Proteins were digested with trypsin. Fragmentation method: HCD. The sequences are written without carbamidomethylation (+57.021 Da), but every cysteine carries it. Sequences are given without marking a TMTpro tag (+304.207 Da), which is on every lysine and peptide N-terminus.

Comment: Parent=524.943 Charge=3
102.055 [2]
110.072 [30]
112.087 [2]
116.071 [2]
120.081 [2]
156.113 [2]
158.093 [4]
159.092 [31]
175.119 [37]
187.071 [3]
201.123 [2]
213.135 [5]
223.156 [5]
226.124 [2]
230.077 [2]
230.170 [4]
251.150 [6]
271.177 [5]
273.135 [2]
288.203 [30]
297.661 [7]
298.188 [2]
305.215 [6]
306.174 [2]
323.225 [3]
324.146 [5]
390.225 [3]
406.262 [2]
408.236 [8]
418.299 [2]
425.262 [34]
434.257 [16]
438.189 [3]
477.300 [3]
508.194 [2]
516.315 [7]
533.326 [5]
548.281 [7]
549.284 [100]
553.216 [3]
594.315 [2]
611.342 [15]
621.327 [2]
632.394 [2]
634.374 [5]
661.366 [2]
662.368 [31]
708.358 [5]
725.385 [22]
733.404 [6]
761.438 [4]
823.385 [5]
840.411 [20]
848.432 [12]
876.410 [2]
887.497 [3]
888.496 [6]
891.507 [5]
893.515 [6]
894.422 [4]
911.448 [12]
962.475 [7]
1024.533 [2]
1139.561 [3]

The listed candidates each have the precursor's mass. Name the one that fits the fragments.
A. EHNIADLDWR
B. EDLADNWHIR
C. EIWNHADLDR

B fits best. In terms of matched b and y ions, the counts are 3 for A, 17 for B and 4 for C.

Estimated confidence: 99%
Fragment annotation:
102.055  imm(E)
110.072  imm(H)
112.087  imm(R-NH3)
158.093  y1-NH3
159.092  imm(W)
175.119  y1
187.071  internal AD
213.135  y3(2+)
223.156  internal HI-CO
230.077  internal DN
251.150  internal HI
271.177  y2-NH3
288.203  y2
297.661  y4-NH3(2+)
305.215  intact tag
306.174  y4(2+)
324.146  internal WH
406.262  a1
408.236  y3-NH3
425.262  y3
434.257  b1
438.189  internal NWH
549.284  b2
553.216  internal DNWH
594.315  y4-NH3
611.342  y4
634.374  a3
662.368  b3
708.358  y5-NH3
725.385  y5
733.404  b4
823.385  y6-NH3
840.411  y6
848.432  b5
894.422  y7-NH3
911.448  y7
962.475  b6
1024.533  y8
1139.561  y9